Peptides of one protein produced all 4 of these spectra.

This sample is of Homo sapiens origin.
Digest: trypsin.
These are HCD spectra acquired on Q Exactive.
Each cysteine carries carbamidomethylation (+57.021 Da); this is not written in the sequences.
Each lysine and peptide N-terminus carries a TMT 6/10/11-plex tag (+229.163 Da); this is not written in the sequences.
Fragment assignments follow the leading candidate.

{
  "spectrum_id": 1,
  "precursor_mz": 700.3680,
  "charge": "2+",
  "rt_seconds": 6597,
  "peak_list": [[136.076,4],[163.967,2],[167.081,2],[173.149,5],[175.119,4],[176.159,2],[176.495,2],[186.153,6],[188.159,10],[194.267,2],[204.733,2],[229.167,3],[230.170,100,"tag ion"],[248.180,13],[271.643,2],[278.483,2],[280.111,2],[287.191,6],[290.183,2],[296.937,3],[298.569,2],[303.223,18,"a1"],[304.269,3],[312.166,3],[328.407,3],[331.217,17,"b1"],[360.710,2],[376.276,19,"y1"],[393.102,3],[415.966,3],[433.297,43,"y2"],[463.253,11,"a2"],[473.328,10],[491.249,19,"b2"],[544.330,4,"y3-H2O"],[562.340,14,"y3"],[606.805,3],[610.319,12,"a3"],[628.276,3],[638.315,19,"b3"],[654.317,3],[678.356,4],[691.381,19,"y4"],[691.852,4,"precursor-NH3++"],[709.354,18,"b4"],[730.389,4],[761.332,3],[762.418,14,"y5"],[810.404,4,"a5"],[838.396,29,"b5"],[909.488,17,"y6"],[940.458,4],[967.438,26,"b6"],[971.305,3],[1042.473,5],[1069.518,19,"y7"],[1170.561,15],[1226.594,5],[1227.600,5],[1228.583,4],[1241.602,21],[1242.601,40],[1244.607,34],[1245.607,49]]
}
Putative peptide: TCFAEEGK
Match confidence: 99%
Runners-up: none

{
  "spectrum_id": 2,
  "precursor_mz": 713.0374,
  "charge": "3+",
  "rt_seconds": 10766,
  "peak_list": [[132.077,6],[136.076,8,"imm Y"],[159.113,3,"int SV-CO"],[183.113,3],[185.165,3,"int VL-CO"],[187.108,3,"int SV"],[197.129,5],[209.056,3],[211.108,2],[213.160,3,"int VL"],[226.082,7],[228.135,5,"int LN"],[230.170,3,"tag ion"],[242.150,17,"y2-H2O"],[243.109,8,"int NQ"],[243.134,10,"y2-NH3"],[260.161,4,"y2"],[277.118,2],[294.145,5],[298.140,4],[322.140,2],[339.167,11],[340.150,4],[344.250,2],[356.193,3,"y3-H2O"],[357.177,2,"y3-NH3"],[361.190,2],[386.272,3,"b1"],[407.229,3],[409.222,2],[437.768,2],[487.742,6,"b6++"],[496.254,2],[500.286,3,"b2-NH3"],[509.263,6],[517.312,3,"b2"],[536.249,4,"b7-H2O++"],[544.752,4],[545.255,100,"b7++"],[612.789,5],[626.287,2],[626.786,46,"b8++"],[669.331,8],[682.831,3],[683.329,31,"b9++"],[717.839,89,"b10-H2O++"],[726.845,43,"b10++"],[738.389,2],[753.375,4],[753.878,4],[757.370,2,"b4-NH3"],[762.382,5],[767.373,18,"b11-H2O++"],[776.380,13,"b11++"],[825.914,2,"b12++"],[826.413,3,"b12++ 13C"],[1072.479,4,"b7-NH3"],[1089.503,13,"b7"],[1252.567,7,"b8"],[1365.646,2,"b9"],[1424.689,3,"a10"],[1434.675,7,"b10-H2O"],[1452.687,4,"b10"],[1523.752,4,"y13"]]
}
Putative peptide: RMPCAEDYLSVVLNQL
Match confidence: 99%
Runners-up: none

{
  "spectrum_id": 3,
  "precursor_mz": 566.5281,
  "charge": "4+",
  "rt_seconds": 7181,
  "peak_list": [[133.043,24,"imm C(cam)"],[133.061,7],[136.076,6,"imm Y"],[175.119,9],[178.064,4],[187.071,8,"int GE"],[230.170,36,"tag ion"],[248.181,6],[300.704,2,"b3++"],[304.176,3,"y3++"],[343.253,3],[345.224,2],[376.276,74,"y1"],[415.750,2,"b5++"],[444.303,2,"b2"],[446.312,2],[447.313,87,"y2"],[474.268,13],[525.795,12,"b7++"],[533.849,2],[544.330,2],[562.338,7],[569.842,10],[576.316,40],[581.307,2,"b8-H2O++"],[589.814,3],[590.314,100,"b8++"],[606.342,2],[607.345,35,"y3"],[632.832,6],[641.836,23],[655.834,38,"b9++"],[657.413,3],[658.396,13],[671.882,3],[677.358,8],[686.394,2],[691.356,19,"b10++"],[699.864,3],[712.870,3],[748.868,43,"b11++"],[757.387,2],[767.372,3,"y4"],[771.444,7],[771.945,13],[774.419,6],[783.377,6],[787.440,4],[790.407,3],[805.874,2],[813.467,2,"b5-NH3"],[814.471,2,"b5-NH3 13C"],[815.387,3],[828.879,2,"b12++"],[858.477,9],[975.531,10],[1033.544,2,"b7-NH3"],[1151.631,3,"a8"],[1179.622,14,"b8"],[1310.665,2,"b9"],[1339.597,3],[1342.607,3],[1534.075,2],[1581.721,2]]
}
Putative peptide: TLRETYGEMADCCAK
Match confidence: 99%
Runners-up: none

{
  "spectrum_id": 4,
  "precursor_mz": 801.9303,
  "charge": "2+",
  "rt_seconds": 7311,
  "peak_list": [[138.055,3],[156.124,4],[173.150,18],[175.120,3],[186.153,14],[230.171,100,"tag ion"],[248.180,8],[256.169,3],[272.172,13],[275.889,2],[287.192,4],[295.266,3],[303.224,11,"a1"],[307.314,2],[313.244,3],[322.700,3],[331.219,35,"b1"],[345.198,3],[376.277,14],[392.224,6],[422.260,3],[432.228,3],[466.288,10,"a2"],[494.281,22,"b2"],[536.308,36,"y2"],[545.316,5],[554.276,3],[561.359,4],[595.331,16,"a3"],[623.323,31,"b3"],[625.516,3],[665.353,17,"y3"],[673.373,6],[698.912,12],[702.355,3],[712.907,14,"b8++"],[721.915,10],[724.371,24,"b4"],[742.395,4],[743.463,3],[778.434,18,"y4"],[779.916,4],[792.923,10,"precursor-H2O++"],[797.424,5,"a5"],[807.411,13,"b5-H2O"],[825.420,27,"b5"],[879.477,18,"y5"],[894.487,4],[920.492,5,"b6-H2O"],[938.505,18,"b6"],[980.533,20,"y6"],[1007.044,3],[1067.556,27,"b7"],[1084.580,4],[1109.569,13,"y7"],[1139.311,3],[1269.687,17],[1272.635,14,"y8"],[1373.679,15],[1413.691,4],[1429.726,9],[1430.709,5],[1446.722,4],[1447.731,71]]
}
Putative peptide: TYETTLEKC
Match confidence: 90%
Runners-up: none

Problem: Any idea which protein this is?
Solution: Albumin (ALB, P02768).

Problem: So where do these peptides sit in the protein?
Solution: TLRETYGEMADCCAK (103-117), TYETTLEKC (376-384), RMPCAEDYLSVVLNQL (469-484), TCFAEEGK (590-597).

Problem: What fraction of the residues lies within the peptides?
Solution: covered=48; length=609 residues; coverage=8%